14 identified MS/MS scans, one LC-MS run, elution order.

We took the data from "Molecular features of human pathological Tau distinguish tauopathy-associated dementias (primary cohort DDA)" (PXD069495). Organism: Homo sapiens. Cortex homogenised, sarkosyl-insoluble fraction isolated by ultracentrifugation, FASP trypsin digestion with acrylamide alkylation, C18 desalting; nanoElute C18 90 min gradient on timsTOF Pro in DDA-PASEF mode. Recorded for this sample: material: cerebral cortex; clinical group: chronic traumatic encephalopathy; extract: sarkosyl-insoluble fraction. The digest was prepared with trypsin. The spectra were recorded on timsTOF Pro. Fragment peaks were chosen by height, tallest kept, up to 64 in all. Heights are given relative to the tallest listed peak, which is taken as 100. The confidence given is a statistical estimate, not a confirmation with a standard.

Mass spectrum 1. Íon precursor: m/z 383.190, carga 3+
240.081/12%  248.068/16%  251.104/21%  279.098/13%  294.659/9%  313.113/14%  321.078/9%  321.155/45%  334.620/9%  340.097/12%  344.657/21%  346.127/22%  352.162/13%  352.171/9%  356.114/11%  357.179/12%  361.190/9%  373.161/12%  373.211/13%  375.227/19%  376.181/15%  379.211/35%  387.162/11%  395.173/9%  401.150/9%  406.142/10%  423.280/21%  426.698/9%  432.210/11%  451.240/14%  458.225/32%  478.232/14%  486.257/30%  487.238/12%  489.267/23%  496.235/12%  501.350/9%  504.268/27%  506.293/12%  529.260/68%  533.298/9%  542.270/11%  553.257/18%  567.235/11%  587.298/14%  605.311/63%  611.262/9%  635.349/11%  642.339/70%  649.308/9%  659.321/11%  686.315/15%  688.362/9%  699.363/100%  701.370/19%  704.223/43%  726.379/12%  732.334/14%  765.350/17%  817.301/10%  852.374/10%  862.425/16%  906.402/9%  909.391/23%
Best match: IGDYGLAHC[Propionamide]K
Confidence: 0.99
Fragment ions:
321.16: y2
379.21: internal GLAH
458.23: y3
496.24: internal LAHC[Propionamide]
529.26: y4
642.34: y5
699.36: y6
862.43: y7

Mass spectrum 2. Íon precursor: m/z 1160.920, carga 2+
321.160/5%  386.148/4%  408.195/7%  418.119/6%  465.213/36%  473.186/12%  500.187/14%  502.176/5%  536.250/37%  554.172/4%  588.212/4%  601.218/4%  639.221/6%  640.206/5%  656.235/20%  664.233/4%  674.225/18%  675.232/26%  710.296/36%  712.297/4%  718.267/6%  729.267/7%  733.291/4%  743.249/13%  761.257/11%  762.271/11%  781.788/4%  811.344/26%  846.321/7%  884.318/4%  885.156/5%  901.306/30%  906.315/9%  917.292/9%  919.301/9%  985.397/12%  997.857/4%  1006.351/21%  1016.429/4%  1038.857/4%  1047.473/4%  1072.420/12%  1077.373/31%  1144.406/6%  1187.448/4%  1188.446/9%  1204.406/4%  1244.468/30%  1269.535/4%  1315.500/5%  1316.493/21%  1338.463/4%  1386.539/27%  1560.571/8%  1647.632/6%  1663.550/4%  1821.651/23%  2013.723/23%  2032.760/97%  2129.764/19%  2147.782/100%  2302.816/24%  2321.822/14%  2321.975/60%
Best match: [Acetyl]-MDPNC[Propionamide]SC[Propionamide]AAGDSC[Propionamide]TC[Propionamide]AGSC[Propionamide]K
Confidence: 0.99
Fragment ions:
321.16: y2
386.15: internal PNC[Propionamide]
408.20: y3
465.21: y4
500.19: b4
536.25: y5
674.23: b5
710.30: y6
718.27: internal PNC[Propionamide]SC[Propionamide]A
743.25: b6-H2O
761.26: b6
811.34: y7
917.29: b7-H2O
985.40: y8
1006.35: b8
1072.42: y9
1077.37: b9
1187.45: y10
1244.47: y11
1315.50: y12
1386.54: y13
1560.57: y14
1647.63: y15
1821.65: y16
2032.76: y18
2129.76: y19-H2O
2147.78: y19

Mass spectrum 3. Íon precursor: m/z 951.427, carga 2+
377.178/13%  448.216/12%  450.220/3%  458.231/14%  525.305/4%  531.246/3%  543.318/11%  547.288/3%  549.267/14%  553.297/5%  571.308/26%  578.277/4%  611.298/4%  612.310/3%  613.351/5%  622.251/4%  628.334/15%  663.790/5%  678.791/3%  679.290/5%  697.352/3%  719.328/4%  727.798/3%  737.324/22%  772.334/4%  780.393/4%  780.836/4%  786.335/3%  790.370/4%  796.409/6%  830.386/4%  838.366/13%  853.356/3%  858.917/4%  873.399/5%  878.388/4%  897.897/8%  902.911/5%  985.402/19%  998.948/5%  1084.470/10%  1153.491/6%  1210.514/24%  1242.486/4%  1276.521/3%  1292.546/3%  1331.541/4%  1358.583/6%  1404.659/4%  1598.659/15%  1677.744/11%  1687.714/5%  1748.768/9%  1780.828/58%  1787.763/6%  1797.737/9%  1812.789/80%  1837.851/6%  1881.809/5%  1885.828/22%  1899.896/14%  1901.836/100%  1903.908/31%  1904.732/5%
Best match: ITENIGC[Propionamide]VM[Oxidation]TGM[Oxidation]TADSR
Confidence: 0.90
Fragment ions:
377.18: y3
448.22: y4
458.23: b4
531.25: y5-H2O
543.32: a5
549.27: y5
553.30: b5-H2O
571.31: b5
611.30: b6-NH3
628.33: b6
790.37: y8-CH4SO
1210.51: y11-CH4SO
1331.54: y12
1687.71: y15
1901.84: precursor

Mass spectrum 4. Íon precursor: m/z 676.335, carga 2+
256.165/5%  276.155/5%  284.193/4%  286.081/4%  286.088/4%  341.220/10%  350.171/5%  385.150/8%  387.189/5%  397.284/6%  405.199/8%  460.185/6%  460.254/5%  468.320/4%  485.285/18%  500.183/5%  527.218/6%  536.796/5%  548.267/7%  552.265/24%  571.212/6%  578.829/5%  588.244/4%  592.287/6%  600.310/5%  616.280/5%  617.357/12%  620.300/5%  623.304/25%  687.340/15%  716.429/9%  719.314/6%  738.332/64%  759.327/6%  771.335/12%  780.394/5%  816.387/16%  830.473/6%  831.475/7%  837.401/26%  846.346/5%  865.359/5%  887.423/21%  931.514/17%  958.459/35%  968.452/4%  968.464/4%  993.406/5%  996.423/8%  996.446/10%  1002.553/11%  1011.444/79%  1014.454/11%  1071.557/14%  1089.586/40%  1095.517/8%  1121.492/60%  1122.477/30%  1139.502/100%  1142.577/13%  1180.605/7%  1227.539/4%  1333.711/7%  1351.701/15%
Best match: LVQC[Propionamide]VDAFEEK
Confidence: 0.99
Fragment ions:
276.16: y2
341.22: b3
387.19: y3-H2O
405.20: y3
460.19: internal C[Propionamide]VDA
552.27: y4
623.30: y5
738.33: y6
837.40: y7
1011.44: y8
1121.49: y9-H2O
1122.48: y9-NH3
1139.50: y9
Probably mixed in: VYSATNVELVTR (2+), giving b3 350.17, y5 617.36, y6 716.43, y7 830.47, y9 1002.55, y10 1089.59

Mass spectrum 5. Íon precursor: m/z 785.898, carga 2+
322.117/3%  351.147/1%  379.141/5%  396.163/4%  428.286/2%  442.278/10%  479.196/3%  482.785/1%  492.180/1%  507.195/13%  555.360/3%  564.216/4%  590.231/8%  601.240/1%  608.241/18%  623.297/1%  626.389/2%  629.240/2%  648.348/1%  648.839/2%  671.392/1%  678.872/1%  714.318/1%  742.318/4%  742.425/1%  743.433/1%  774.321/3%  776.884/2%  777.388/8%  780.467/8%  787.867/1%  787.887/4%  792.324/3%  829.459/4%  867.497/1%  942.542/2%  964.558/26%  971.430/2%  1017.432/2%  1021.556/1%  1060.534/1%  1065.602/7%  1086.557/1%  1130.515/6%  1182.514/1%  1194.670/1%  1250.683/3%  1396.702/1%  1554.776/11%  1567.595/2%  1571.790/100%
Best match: C[Propionamide]TTDHISAAGPWLK
Confidence: 0.90
Fragment ions:
492.18: b4
601.24: a5
629.24: b5
648.35: y12++
671.39: y6
742.32: b6
742.43: y7
776.88: precursor-H2O++
777.39: precursor-NH3++
829.46: y8
942.54: y9
971.43: b9
1396.70: y13

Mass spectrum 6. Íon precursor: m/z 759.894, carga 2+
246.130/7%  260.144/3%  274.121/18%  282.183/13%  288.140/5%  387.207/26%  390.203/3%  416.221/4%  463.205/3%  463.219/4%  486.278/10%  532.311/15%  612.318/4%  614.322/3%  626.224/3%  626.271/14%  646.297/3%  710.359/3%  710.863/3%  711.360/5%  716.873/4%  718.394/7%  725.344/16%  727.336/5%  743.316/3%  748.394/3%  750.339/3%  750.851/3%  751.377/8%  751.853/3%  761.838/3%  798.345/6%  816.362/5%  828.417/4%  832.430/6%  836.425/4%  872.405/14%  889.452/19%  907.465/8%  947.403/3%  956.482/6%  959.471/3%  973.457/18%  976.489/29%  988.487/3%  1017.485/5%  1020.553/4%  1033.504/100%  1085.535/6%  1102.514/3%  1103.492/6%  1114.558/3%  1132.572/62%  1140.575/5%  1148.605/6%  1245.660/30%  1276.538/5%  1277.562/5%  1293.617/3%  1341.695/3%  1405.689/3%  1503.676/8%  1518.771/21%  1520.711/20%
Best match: VC[Propionamide]IVGSGNWGSAVAK
Confidence: 0.99
Fragment ions:
246.13: a2
260.14: internal C[Propionamide]I-CO
274.12: b2
288.14: internal C[Propionamide]I
387.21: b3
486.28: b4
532.31: y6
612.32: b6-H2O
614.32: y13-H2O++
710.36: y14++
710.86: y14++ 13C
718.39: y7
751.38: precursor-NH3++
832.43: y8
889.45: y9
959.47: y10-NH3
976.49: y10
1033.50: y11
1114.56: y12-H2O
1132.57: y12
1245.66: y13
1518.77: precursor

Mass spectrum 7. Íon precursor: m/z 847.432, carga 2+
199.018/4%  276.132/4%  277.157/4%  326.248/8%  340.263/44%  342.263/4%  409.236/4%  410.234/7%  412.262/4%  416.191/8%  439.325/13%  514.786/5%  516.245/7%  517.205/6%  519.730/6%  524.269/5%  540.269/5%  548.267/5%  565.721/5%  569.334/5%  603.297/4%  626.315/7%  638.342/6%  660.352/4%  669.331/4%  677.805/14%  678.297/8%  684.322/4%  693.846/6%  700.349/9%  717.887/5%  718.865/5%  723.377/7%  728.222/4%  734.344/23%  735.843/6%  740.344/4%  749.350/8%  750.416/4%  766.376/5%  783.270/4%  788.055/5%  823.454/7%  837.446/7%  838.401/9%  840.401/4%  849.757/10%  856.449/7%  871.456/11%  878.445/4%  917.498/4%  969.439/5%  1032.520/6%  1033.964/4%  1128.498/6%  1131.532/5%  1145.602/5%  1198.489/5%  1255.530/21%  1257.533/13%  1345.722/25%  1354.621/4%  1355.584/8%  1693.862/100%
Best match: LLLVGGC[Propionamide]ETAEVGM[Oxidation]SK
Confidence: 0.90
Fragment ions:
340.26: b3
439.33: b4
677.81: y13++
734.34: y14++
838.40: y8
856.45: b8
1198.49: y11
1255.53: y12
1354.62: y13
1693.86: precursor

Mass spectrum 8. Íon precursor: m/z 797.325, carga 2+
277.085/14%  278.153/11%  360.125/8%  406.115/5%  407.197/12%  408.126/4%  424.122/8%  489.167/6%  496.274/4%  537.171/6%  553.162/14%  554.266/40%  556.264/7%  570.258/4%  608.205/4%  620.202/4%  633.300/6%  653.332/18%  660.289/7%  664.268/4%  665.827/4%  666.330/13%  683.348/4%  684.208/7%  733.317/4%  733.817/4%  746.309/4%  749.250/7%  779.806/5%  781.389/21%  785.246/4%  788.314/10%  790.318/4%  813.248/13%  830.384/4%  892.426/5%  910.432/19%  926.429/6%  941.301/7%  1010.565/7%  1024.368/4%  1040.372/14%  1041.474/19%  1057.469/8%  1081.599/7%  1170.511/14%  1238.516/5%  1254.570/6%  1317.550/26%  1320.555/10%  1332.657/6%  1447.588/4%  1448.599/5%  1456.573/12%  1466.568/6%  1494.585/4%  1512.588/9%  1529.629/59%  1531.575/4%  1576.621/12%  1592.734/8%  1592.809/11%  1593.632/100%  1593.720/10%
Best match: M[Oxidation]EM[Oxidation]EMEQVFEMK
Confidence: 0.99
Fragment ions:
277.09: b2
278.15: y2
360.13: b3-CH4SO
406.12: b3-H2O
407.20: y3
408.13: internal M[Oxidation]EM
424.12: b3
489.17: b4-CH4SO
537.17: internal EM[Oxidation]EM
553.16: b4
554.27: y4
620.20: b5-CH4SO
653.33: y5
684.21: b5
749.25: b6-CH4SO
781.39: y6
785.25: a6
788.31: precursor-H2O++
813.25: b6
892.43: y7-H2O
910.43: y7
941.30: b7
1040.37: b8
1041.47: y8
1170.51: y9
1317.55: y10
1593.63: precursor

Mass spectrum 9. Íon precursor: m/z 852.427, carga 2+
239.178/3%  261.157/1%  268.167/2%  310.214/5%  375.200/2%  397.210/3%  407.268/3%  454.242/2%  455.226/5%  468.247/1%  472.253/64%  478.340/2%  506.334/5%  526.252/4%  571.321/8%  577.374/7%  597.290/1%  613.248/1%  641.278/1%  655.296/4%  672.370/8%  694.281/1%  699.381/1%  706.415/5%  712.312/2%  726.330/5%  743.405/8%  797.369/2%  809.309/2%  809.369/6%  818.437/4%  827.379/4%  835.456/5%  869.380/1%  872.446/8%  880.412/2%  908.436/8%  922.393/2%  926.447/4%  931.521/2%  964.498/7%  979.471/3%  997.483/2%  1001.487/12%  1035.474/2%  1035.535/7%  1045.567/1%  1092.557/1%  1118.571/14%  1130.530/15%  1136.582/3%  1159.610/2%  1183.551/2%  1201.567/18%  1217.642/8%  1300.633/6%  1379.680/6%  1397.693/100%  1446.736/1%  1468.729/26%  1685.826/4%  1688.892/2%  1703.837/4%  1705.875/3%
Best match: QEC[Propionamide]LNNIGDASSLIR
Confidence: 0.90
Fragment ions:
641.28: b5-H2O
743.41: y7-H2O
818.44: y8
869.38: b7-NH3
931.52: y9
1045.57: y10
1159.61: y11
1446.74: y13
1703.84: precursor

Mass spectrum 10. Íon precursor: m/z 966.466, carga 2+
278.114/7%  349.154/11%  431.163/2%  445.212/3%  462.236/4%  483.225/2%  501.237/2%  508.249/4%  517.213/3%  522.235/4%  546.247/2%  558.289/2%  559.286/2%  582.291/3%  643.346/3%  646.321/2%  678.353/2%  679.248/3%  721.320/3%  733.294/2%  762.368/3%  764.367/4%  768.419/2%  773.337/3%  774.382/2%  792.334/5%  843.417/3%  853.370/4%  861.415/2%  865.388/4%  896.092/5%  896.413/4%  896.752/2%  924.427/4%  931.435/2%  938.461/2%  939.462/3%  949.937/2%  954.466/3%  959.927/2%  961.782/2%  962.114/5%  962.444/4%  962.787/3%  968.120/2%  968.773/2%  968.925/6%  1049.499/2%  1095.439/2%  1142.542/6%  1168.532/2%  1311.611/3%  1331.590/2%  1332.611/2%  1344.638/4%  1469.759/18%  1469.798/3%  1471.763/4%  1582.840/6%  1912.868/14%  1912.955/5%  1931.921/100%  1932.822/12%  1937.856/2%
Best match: HQLEIFDALGSQAC[Propionamide]SNK
Confidence: 0.90
Fragment ions:
508.25: b4
522.24: y4
721.32: y6
865.39: y8
954.47: b8
1049.50: y10
1311.61: y12
1931.92: precursor

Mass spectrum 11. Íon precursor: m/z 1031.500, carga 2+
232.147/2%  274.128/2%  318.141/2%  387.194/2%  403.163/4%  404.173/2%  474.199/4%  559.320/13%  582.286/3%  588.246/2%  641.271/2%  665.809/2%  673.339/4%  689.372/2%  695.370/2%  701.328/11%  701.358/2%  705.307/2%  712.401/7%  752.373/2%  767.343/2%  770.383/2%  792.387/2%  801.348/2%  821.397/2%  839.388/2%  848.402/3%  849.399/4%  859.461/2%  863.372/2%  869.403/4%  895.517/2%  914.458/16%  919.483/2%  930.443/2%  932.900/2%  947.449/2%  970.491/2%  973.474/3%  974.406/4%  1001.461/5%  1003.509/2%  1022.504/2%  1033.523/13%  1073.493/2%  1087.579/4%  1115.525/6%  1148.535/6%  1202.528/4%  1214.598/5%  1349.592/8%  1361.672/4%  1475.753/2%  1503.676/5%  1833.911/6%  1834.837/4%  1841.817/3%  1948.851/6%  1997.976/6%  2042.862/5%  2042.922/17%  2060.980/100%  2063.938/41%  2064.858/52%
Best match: VC[Propionamide]EAGGLFVNSPEEPSLSR
Confidence: 0.90
Fragment ions:
403.16: b3
474.20: b4
559.32: y5
588.25: b6
701.33: b7
848.40: b8
914.46: y8
947.45: b9
1022.50: precursor-H2O++
1115.53: y10
1148.54: b11
1214.60: y11
1361.67: y12
1503.68: b14

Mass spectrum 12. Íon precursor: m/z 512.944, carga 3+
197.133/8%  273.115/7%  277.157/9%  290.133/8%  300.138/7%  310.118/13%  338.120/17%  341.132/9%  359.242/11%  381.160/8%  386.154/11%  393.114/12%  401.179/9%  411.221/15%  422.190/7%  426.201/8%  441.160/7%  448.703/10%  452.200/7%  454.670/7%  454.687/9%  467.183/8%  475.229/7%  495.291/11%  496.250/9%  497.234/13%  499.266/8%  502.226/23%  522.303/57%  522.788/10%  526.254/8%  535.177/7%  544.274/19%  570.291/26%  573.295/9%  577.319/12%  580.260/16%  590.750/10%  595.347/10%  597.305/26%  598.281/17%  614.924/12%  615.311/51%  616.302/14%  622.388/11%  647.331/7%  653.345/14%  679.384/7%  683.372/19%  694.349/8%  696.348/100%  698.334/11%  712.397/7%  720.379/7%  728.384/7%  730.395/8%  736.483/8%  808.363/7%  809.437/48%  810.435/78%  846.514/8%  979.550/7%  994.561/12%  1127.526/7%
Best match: ITQSNAILC[Propionamide]YIAR
Confidence: 0.99
Fragment ions:
359.24: y3
401.18: internal QSNA
522.30: y4
526.25: b5-H2O
544.27: b5
597.31: b6-H2O
598.28: b6-NH3
615.31: b6
653.35: y11-NH3++
696.35: y5
728.38: b7
809.44: y6

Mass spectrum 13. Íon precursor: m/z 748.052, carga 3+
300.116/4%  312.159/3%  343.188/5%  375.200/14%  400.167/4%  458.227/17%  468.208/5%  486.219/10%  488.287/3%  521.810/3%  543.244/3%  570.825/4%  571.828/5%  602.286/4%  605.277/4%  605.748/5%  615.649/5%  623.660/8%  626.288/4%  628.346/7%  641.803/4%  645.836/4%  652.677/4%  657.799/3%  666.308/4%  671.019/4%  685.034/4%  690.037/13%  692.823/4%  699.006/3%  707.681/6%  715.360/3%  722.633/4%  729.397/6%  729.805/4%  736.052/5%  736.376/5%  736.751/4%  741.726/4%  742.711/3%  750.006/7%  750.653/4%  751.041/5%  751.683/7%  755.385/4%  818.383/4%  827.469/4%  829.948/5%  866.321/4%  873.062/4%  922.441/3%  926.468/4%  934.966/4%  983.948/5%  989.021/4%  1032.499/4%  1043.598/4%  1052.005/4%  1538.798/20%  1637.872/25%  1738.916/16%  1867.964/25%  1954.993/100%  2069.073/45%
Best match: SSLSETVFDHPPSSVIALPMK
Confidence: 0.90
Fragment ions:
375.20: y3
486.22: b5-H2O
488.29: y4
521.81: y10++
543.24: b10-H2O++
605.28: b6
692.82: b13++
1538.80: y14
1637.87: y15
1738.92: y16
1867.96: b18
1954.99: y18

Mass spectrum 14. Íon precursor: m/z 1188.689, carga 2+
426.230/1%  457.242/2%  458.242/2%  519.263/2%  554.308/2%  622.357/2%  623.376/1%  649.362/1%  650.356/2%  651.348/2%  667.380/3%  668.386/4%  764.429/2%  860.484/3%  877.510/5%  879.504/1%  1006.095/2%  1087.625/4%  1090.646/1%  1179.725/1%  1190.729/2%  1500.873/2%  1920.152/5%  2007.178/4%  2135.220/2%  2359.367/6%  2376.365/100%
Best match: QLQSPLPLPTTLPLLSASIASTK
Confidence: 0.90
Fragment ions:
457.24: b4
623.38: internal PLPTTL
649.36: b6-H2O
650.36: b6-NH3
667.38: b6
764.43: b7
860.48: b8-NH3
877.51: b8
1087.63: y11
1920.15: y19
2007.18: y20
2135.22: y21
2376.37: precursor